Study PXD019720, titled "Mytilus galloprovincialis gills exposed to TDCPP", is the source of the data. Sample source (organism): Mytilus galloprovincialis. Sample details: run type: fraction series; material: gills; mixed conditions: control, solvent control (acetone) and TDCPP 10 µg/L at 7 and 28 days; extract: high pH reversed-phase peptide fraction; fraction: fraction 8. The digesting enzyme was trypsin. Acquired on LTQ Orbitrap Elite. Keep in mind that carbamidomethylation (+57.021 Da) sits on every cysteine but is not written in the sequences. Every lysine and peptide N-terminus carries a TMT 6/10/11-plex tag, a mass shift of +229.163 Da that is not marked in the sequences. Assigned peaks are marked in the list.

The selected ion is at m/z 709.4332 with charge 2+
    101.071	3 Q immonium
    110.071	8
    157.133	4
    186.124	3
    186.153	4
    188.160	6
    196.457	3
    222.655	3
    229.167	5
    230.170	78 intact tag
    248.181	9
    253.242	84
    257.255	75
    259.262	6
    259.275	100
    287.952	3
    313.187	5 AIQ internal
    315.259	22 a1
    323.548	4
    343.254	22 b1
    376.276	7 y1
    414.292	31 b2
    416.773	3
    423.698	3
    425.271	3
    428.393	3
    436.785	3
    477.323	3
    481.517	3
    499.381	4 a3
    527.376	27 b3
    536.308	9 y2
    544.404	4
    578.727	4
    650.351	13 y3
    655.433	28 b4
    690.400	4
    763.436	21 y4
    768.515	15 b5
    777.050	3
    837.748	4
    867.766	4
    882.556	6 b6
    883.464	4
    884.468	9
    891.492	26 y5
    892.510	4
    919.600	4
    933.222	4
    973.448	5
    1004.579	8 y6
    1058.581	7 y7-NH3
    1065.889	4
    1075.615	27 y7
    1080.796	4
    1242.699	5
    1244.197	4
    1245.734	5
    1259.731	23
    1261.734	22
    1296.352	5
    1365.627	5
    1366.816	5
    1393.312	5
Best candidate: IAIQLNCK
Assignment confidence: high, 99%
Could also be: n/a
Calculated mass: 1416.8529 Da
Share of listed intensity explained: 43%
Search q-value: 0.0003
Observed mass: 1416.852 Da